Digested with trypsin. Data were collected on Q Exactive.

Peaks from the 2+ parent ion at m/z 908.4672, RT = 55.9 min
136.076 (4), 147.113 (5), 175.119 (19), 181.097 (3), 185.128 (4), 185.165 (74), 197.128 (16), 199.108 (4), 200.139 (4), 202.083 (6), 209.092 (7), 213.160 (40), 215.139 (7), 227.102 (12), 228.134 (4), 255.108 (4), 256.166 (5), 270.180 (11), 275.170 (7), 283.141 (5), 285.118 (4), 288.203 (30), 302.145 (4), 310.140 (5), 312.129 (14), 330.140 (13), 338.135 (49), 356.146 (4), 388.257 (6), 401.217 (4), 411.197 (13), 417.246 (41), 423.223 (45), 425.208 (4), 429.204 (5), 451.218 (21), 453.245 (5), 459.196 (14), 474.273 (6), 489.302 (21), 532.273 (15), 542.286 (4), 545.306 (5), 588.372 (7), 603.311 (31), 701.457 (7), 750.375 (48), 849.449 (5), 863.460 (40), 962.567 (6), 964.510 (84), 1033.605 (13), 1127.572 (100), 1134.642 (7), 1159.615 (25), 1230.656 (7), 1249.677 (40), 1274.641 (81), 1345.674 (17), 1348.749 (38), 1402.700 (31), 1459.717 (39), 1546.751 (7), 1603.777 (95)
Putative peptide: IVGSGGAFYTLFADEIR (confident, 99%)
Mods: none; Monoisotopic mass: 1814.9203 Da; Error: -0.2 ppm; Neutral mass: 1814.920 Da; Residues the ladder does not order: I1-V2
Annotated peaks: 136.076 is Imm-Y, 175.119 is y1, 185.165 is a2, 197.128 is TL-H2O internal, 202.083 is GSG internal, 213.160 is b2, 215.139 is TL internal, 270.180 is b3, 288.203 is y2, 417.246 is y3, 453.245 is b6-H2O, 532.273 is y4, 603.311 is y5, 750.375 is y6, 863.460 is y7, 964.510 is y8, 1127.572 is y9, 1274.641 is y10, 1345.674 is y11, 1402.700 is y12, 1459.717 is y13, 1546.751 is y14, 1603.777 is y15
Likely co-fragmented peptide: EPEIVDTANFLVTLGAK (2+), giving 147.113 is y1, 227.102 is b2, 275.170 is y3, 356.146 is b3, 388.257 is y4, 489.302 is y5, 588.372 is y6, 701.457 is y7, 962.567 is y9, 1033.605 is y10, 1249.677 is y12, 1348.749 is y13